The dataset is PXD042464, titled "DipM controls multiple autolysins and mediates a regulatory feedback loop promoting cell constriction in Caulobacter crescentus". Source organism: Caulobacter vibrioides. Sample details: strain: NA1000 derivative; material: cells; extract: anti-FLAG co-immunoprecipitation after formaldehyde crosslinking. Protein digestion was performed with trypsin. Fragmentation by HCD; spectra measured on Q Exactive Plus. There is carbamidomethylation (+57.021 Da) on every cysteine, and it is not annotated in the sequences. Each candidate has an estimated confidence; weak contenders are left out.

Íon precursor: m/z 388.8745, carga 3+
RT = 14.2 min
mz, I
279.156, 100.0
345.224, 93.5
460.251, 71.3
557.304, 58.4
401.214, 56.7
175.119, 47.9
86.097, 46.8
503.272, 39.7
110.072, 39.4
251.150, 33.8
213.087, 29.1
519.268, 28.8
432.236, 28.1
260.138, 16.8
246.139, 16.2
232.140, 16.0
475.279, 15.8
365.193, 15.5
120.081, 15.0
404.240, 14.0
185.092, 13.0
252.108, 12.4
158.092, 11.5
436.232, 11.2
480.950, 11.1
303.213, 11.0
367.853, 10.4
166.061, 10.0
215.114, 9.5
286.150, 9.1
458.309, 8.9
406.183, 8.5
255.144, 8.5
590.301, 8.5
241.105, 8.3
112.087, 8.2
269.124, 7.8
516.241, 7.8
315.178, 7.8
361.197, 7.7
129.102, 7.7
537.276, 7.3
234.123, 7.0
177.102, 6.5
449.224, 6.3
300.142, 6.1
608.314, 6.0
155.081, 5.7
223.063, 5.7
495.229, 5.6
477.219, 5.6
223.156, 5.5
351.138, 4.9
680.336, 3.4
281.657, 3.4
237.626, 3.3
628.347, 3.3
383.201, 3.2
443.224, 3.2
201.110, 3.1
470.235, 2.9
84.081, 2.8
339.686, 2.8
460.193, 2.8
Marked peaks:
mz,ion
175.119,y1
232.140,y2
345.224,y3
460.251,y4
557.304,y5
279.156,y5++
628.347,y6
251.150,b2
365.193,b3
436.232,b4
537.276,b5
608.314,b6
158.092,y1-NH3
215.114,y2-NH3
443.224,y4-NH3
449.224,y9-NH3++
519.268,b5-H2O
260.138,b5-H2O++
590.301,b6-H2O
223.156,a2
383.201,p-NH3+++
185.092,internal PD-CO
213.087,internal PD
252.108,internal HN
86.097,imm L/I
110.072,imm H
112.087,imm R-NH3
Top hit: IHNATAPDLGR, high, 99%
Modified residues: none
Precursor mass error: -2.6 ppm
Matched intensity: 65%
Backbone bonds with an ion: 9 of 10
Protein match: Elongation factor Ts (tsf, B8GWS2)
Location: 159-169
Organism: Caulobacter vibrioides
Peptide ends: one end was not made by the enzyme
Order not shown by the fragments: I1-H2